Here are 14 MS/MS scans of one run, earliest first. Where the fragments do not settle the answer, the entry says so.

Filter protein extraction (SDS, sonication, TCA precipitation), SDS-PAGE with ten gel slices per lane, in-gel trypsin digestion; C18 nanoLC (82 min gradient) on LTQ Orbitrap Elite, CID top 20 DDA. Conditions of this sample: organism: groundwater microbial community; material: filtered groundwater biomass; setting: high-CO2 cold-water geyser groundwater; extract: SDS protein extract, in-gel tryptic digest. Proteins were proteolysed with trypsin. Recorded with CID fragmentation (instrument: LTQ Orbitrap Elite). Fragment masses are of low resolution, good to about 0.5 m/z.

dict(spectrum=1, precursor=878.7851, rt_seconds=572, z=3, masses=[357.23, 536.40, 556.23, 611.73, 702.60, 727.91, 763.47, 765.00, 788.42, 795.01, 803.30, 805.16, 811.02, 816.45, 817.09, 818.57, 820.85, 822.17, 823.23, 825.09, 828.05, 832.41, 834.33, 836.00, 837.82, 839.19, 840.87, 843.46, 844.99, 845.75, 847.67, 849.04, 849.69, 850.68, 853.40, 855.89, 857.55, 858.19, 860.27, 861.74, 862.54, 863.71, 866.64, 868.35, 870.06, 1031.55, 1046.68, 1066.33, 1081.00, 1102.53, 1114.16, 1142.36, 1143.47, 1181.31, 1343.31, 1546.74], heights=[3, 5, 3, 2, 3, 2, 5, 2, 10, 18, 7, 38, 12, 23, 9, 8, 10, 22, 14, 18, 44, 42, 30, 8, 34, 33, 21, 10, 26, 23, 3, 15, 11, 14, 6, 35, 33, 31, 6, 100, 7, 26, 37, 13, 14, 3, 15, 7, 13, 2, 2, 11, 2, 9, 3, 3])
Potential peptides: unknown

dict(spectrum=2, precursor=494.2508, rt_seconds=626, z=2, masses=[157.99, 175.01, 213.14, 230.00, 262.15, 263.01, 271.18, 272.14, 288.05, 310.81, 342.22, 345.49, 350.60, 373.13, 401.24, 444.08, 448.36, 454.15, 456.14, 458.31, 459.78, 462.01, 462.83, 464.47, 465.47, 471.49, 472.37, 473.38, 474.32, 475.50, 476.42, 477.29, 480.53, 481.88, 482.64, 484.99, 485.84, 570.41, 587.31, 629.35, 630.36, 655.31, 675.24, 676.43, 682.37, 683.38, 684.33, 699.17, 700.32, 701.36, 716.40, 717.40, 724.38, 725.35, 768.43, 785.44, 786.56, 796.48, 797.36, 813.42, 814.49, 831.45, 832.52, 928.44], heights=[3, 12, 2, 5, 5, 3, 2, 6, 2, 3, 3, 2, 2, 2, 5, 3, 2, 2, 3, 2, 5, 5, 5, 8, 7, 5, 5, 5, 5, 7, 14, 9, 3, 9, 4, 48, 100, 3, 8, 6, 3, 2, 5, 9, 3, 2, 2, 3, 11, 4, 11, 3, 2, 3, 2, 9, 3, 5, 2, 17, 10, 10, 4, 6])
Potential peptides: {"RDENNALR": "confident, 98%"}
Peak identities:
175.01,y1
271.18,y2-NH3
272.14,b2
342.22,y3-NH3
373.13,a3
401.24,b3
473.38,y4
484.99,p-H2O++
570.41,y5-NH3
587.31,y5
629.35,b5
682.37,b6-H2O
700.32,b6
701.36,b6 M+1
716.40,y6
717.40,y6 M+1
785.44,a7
796.48,b7-NH3
797.36,b7-NH3 M+1
813.42,b7
814.49,b7 M+1
831.45,y7
832.52,y7 M+1

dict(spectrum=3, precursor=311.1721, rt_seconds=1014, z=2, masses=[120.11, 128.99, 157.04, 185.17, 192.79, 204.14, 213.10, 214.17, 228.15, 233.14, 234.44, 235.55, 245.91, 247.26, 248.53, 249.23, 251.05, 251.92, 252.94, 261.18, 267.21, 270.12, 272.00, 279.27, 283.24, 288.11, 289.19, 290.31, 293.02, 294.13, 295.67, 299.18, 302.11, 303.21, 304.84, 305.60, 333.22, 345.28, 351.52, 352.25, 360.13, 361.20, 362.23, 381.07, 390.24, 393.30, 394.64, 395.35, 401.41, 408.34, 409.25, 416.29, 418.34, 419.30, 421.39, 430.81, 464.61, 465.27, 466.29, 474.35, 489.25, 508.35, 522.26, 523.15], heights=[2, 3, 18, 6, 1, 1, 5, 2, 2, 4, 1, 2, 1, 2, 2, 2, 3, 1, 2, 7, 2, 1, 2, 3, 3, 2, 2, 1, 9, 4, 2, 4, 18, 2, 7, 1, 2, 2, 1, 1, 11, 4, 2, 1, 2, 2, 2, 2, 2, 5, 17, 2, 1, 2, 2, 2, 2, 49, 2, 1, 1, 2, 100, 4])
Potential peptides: {"VGGFGGK": "leaning, 80%"}
Peak identities:
157.04,b2
214.17,b3
261.18,y3
302.11,p-H2O++
333.22,a4
361.20,b4
465.27,y5
466.29,y5 M+1
522.26,y6
523.15,y6 M+1

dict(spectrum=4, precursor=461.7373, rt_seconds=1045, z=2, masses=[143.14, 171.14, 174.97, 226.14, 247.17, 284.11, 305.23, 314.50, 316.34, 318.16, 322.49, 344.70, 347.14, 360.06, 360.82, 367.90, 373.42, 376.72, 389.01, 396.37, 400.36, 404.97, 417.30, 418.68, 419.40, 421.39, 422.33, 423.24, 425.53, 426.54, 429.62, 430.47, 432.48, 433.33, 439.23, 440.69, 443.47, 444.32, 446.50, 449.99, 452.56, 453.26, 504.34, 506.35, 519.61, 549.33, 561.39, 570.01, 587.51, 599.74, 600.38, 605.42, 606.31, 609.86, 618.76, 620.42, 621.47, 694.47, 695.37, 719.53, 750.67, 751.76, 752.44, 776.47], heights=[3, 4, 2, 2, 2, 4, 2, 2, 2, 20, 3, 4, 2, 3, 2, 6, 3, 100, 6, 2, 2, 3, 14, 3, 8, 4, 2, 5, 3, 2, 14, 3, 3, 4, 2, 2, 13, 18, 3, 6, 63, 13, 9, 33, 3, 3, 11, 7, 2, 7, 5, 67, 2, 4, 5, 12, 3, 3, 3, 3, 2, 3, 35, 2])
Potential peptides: {"GLM(+15.99)VSNTGK": "fairly confident, 95%"}
Peak identities:
143.14,a2
171.14,b2
305.23,y3
318.16,b3
376.72,y7++
417.30,b4
419.40,y4
452.56,p-H2O++
504.34,b5
506.35,y5
600.38,b6-H2O
605.42,y6
606.31,y6 M+1
719.53,b7
752.44,y7
776.47,b8

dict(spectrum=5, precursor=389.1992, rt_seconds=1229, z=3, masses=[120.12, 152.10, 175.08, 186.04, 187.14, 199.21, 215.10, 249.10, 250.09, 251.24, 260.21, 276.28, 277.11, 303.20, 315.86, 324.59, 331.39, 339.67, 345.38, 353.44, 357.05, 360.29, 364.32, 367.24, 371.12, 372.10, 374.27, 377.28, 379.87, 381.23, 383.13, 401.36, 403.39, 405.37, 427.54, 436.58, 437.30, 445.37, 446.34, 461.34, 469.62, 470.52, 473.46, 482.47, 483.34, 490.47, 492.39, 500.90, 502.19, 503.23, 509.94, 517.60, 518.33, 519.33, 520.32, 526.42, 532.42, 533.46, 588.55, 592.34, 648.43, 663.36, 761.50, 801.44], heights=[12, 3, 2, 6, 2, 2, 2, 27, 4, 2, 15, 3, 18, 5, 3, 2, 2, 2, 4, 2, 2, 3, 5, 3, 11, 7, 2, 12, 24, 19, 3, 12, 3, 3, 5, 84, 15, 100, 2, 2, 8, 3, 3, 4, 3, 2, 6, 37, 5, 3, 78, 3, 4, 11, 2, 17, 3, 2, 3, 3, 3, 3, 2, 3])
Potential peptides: {"QFRSEIEEK": "tentative, 40%"}
Peak identities:
120.12,imm(F)
381.23,b6++
436.58,b7-H2O++ or y7-H2O++
445.37,b7++ or y7++
509.94,b8++
518.33,y4
519.33,b4 or y8++
648.43,b5
761.50,b6

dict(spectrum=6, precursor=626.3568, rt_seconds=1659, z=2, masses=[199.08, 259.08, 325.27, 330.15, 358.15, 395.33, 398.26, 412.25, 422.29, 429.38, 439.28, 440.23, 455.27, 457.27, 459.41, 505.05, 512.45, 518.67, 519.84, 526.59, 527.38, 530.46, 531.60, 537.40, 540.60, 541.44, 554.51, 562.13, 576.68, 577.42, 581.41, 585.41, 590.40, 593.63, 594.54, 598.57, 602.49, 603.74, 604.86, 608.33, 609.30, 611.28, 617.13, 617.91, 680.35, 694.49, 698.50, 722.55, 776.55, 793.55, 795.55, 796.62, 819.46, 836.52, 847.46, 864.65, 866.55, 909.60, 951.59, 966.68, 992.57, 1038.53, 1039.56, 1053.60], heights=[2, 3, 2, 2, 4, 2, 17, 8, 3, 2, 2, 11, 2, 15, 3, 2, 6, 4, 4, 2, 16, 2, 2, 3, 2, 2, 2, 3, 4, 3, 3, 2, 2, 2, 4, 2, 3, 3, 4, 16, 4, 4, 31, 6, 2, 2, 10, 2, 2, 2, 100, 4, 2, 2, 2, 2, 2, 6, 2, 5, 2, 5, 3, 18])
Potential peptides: {"VVSGNPPAAAQIK": "confident, 99%"}
Peak identities:
325.27,b4-H2O
398.26,y8++
429.38,a5
439.28,b5-H2O
440.23,b5-NH3
457.27,b5
459.41,y4
512.45,y5-H2O
527.38,y11++
530.46,y5
537.40,b6-NH3
554.51,b6
617.13,p-H2O++
698.50,y7
722.55,b8
776.55,b9-NH3
793.55,b9
795.55,y8
796.62,y8 M+1
847.46,b10-NH3
864.65,b10
909.60,y9
966.68,y10
992.57,b11
1053.60,y11

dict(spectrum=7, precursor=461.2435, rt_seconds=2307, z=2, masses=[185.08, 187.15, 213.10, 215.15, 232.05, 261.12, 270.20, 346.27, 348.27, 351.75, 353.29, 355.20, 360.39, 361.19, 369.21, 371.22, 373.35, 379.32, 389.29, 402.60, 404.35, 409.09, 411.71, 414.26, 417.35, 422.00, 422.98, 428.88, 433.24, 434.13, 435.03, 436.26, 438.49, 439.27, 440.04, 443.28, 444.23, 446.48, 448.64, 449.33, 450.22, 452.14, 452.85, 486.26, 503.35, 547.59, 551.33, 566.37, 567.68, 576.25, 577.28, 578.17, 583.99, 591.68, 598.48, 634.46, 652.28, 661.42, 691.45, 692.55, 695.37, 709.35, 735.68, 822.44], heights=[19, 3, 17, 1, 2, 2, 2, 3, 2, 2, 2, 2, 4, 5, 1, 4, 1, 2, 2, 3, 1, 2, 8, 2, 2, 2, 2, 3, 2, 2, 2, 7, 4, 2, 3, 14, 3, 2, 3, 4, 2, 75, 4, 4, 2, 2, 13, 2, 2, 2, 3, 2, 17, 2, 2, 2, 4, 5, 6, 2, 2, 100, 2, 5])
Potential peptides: {"VLGTDGFGR": "fairly confident, 95%"}
Peak identities:
185.08,a2
213.10,b2
355.20,y7++
361.19,y3-H2O
371.22,b4
379.32,y3
411.71,y8++
436.26,y4
452.14,p-H2O++
486.26,b5
551.33,y5
652.28,y6
709.35,y7
822.44,y8

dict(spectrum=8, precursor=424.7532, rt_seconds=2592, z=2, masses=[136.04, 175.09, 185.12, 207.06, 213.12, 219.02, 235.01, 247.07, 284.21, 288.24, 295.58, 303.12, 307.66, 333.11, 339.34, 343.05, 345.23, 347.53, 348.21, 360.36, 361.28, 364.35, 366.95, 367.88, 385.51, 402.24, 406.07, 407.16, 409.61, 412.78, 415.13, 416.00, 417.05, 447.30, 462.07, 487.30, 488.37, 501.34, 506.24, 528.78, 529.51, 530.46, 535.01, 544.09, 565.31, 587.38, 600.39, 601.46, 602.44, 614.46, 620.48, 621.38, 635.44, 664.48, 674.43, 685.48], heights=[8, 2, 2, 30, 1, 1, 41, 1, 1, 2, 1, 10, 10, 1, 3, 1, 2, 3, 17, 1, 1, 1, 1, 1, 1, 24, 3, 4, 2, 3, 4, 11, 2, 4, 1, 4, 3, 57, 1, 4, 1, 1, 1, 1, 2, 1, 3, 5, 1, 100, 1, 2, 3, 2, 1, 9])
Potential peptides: {"YALVVQR": "fairly confident, 90%"}
Peak identities:
207.06,a2
235.01,b2
303.12,y2
307.66,y5++
348.21,b3
402.24,y3
416.00,p-H2O++
447.30,b4
501.34,y4
614.46,y5
685.48,y6

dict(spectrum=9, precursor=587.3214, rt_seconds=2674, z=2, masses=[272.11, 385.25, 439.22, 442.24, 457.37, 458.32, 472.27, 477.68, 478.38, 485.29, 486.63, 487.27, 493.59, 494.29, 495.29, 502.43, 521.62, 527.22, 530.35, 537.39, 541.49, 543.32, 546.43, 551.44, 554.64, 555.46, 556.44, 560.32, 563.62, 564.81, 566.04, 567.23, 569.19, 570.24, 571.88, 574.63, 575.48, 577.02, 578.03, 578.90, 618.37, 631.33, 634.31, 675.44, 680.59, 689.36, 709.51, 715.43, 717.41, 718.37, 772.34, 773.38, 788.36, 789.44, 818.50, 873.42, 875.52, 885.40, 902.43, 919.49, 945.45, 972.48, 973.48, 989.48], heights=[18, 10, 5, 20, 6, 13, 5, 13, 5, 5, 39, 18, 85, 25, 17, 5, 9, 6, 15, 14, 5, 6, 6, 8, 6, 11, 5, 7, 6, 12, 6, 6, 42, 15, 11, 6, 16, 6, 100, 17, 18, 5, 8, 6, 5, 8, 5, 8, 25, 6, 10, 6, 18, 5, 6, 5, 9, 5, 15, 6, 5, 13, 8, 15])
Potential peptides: {"LANSAQFGLPR": "confident, 99%"}
Peak identities:
272.11,y2
385.25,y3
439.22,b5-H2O
442.24,y4
578.03,p-H2O++
717.41,y6
718.37,y6 M+1
772.34,b8-NH3
773.38,b8-NH3 M+1
788.36,y7
875.52,y8
885.40,b9-NH3
902.43,b9
972.48,y9-NH3
973.48,y9-NH3 M+1
989.48,y9

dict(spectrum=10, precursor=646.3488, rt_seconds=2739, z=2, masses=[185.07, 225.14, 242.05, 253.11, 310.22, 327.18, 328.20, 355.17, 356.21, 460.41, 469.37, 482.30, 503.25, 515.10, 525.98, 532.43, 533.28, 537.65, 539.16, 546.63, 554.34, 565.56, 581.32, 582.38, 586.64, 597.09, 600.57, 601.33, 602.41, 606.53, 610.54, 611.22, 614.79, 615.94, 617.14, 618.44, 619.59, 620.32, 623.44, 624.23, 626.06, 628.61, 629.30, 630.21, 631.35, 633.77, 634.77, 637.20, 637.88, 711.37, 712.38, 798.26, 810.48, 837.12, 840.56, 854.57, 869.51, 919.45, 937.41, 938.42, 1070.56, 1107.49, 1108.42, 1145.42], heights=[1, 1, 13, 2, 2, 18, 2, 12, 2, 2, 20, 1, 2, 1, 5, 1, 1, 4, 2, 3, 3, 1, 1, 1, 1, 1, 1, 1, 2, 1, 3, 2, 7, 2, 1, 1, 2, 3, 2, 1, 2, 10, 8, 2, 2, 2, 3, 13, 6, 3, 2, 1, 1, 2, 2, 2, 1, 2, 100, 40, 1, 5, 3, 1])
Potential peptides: {"ALGLPETQYTAK": "confident, 99%"}
Peak identities:
242.05,b3
327.18,a4
355.17,b4
469.37,y8++
554.34,y10++
637.20,p-H2O++
711.37,y6
712.38,y6 M+1
937.41,y8
938.42,y8 M+1
1107.49,y10
1108.42,y10 M+1

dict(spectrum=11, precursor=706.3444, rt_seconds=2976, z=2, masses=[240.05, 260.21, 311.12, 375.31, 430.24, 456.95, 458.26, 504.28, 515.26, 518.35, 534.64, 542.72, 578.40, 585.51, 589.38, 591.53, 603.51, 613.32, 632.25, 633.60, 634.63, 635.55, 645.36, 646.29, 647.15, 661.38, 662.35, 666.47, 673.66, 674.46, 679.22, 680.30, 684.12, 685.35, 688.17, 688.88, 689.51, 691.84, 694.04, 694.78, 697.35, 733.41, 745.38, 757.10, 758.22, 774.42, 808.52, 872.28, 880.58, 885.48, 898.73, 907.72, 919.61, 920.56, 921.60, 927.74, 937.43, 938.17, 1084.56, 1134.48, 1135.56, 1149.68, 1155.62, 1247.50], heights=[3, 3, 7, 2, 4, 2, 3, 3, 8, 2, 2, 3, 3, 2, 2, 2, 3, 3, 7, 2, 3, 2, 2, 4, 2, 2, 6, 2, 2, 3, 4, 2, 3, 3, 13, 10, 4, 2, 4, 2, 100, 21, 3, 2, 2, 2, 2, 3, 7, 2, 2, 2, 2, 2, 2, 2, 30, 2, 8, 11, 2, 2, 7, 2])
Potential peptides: {"QQAFGFTQEDIK": "confident, 99%"}
Peak identities:
240.05,b2-NH3
260.21,y2
311.12,b3-NH3
375.31,y3
458.26,b4-NH3
515.26,b5-NH3
542.72,y9++
578.40,y10++
632.25,y5
661.38,b6-H2O
662.35,b6-NH3
679.22,b6
680.30,b6 M+1
697.35,p-H2O++
733.41,y6
919.61,y8-H2O
920.56,y8-H2O M+1
937.43,y8
1084.56,y9
1134.48,b10-H2O
1155.62,y10

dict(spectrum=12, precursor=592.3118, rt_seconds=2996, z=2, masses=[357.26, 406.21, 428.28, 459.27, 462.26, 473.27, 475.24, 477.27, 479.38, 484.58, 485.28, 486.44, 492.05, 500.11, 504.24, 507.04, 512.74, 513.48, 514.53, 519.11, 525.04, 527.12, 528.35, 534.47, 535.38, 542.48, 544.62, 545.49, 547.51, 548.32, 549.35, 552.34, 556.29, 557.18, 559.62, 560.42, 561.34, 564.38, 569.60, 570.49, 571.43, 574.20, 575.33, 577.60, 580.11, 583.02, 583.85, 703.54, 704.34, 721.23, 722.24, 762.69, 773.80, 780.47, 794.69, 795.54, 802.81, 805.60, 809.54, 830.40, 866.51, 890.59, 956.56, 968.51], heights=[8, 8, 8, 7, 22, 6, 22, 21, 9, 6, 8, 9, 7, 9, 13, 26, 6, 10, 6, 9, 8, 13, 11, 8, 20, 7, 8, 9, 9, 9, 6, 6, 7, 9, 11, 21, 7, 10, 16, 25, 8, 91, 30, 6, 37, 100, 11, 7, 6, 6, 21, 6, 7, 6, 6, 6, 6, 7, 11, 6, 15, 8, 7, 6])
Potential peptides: {"LGM(+15.99)GSFLSVTR": "fairly confident, 90%"}
Peak identities:
357.26,b4-H2O or y3-H2O
462.26,y4 or b5
575.33,y5
583.02,p-H2O++
722.24,b7 or y6
809.54,y7 or b8
866.51,y8
890.59,b9-H2O

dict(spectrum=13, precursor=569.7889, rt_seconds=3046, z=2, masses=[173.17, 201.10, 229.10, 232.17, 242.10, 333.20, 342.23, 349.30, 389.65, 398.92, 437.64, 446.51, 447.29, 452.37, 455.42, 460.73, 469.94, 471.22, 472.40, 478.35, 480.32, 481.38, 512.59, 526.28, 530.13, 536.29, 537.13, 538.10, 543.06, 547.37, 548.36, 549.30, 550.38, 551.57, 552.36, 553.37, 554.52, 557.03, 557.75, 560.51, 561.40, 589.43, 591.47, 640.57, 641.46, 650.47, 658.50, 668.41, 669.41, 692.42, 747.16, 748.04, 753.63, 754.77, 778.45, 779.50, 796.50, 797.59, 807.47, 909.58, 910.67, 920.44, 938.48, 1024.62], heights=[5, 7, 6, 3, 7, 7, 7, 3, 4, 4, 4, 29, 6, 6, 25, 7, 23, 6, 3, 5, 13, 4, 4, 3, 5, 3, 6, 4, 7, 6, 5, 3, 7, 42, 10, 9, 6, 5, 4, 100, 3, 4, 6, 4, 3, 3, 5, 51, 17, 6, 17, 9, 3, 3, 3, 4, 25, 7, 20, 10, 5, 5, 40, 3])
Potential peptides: unknown

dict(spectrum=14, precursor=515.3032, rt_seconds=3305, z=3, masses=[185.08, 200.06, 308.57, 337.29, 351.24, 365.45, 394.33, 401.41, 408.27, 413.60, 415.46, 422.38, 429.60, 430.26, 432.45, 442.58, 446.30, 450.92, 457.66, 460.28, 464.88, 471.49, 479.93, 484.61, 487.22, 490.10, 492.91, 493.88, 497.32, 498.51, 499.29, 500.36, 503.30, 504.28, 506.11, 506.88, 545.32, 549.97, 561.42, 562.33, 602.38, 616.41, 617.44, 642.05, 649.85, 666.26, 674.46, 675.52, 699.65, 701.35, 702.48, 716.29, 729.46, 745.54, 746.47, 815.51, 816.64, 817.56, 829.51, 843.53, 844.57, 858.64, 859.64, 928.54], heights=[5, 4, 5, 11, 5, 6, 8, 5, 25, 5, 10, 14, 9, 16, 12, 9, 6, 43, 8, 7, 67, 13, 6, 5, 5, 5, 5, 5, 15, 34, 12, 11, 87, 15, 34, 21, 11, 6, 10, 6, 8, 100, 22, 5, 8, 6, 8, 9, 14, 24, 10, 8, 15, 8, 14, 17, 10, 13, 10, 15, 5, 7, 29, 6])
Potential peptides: {"AKM(+15.99)VVGVNILADAVK": "fairly confident, 90%"}
Peak identities:
200.06,b2
351.24,b7++
365.45,y7++
408.27,b8++
422.38,y8++
446.30,b4
464.88,b9++
503.30,y5
504.28,y5 M+1
545.32,b5
549.97,y11++
602.38,b6
616.41,y6
617.44,y6 M+1
649.85,b13++
699.65,b14++
701.35,b7
702.48,b7 M+1
729.46,y7
815.51,b8
816.64,b8 M+1
843.53,y8
844.57,y8 M+1
928.54,b9